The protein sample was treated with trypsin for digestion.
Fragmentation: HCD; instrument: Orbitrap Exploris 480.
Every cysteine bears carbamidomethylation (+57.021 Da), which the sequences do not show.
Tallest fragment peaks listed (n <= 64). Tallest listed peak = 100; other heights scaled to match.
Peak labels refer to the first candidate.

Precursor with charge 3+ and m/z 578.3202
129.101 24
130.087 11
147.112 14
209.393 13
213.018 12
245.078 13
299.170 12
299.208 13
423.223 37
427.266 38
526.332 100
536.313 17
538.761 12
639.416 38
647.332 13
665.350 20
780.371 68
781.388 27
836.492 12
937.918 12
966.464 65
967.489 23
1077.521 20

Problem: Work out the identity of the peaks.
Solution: 129.101: y1-H2O, 130.087: y1-NH3, 147.112: y1, 245.078: internal DE, 299.170: internal AVGA, 299.208: b3, 423.223: y3, 427.266: b5, 526.332: b6, 536.313: y4, 538.761: y9-H2O++, 639.416: b7, 647.332: y5-H2O, 665.350: y5, 780.371: y6, 836.492: b9-H2O, 966.464: y8, 1077.521: y9-NH3

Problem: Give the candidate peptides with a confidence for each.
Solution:
1. KAVGAVLQSVDEIFEK (99%)

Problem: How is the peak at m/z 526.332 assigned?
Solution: m/z 526.332 corresponds to b6, i.e. the first 6 residues (KAVGAV), charge 1+.

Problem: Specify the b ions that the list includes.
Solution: b3, b5, b6 and b7.

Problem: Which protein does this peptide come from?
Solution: Histone deacetylase 6 (hda-6, Q20296), residues 529 to 544.